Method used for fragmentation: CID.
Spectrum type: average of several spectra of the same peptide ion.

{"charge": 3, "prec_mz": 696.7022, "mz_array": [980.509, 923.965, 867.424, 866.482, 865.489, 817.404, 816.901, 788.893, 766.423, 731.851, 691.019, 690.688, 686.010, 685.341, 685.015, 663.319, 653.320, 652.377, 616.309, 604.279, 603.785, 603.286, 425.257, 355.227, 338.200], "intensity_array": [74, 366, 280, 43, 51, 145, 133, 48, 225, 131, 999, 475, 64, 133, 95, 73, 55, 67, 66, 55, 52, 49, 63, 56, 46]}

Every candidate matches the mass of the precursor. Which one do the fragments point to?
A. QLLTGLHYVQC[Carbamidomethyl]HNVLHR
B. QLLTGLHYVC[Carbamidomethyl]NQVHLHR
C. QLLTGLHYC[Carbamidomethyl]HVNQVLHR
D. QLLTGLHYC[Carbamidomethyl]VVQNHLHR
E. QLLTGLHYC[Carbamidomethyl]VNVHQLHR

The peptide is QLLTGLHYC[Carbamidomethyl]HVNQVLHR (C). Matching the b and y ions to the spectrum gives 8 for A, 8 for B, 11 for C, 8 for D and 8 for E.

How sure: 99%
Peaks accounted for: {"425.257": "y3", "652.377": "y5", "766.423": "y6", "865.489": "y7", "663.319": "y10++", "731.851": "y11++", "816.901": "y13++", "867.424": "y14++", "923.965": "y15++", "616.309": "y15+++", "980.509": "y16++", "355.227": "b3", "338.200": "b3-NH3", "603.286": "b10-H2O++", "603.785": "b10-NH3++", "653.320": "b11-NH3++", "690.688": "parent-H2O+++", "691.019": "parent-NH3+++", "604.279": "b10-NH3++ isotope", "817.404": "y13++ isotope", "866.482": "y7 isotope"}